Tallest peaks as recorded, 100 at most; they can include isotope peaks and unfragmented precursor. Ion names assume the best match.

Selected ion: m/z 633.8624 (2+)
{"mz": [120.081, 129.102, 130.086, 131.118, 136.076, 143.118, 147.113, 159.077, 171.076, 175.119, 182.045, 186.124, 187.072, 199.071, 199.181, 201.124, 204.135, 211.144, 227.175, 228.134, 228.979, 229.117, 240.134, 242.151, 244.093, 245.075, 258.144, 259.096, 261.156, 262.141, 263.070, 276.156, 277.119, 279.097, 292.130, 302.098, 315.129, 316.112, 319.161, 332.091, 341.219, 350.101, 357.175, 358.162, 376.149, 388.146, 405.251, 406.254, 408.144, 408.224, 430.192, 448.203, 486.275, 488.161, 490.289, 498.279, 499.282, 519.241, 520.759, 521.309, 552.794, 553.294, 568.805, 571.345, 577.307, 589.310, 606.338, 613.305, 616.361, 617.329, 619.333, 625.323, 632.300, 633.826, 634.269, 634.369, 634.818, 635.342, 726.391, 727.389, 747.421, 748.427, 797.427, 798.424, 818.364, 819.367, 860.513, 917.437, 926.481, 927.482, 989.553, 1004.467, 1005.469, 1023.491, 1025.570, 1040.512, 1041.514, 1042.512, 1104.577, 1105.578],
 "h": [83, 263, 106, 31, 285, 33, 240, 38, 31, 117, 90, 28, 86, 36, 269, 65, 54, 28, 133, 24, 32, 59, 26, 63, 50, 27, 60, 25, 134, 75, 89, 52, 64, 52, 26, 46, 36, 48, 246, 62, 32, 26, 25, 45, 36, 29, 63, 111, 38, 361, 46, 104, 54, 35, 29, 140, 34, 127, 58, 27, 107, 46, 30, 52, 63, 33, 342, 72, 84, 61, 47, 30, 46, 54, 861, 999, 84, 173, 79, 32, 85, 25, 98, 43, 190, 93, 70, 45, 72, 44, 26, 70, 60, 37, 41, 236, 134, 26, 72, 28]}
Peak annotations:
mz,ion
147.113,y1
1025.570,y9
242.151,b2
341.219,b3
129.102,y1-H2O
130.086,y1-NH3
568.805,y10-NH3^2+
408.224,b7-H2O^2+
Leading candidate: IQVNQHLLSSK [very low]

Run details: Experimental condition: organism: Metallosphaera javensis; material: whole cells; treatment: none (host monoculture). Proteolysis was carried out with trypsin. Instrument used: Orbitrap Exploris 480. Fragmentation used: HCD.